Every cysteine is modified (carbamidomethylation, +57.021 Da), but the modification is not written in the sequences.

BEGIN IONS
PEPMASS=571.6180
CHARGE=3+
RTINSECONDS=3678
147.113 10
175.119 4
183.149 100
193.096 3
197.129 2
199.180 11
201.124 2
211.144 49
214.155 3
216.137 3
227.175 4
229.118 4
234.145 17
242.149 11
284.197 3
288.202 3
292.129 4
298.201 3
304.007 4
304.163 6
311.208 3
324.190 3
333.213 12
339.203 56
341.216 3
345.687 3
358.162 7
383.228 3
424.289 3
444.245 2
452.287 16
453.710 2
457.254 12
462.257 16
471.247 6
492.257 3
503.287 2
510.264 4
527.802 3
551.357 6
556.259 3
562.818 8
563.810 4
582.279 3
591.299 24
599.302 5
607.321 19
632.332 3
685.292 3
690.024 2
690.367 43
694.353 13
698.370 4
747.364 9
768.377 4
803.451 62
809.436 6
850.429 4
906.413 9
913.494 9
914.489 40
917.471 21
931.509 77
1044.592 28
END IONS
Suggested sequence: YTYHINNISPSFTR
Confidence: 90%
Alternative assignments: -
Modified residues: none
Molecular formula: C78H113N21O23
Calculated mass: 1711.8318 Da
Error: +0.2 ppm
Intensity explained: 7%
Bond coverage: 5 of 13
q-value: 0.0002
Residues the ladder does not order: Y1-N7, S11-T13
Annotated peaks: {"y1+": 175.12, "y4+": 510.26, "y5+": 607.32, "y5++": 304.16, "y6+": 694.35, "b7+": 906.41, "b7++": 453.71, "y4-H2O+": 492.26}

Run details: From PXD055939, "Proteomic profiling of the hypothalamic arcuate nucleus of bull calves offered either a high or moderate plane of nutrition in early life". The biological source of the sample is Bos taurus. The sample: material: hypothalamic arcuate nucleus. The peptides come from proteins digested with trypsin. MS/MS on Q Exactive HF, fragmentation by HCD.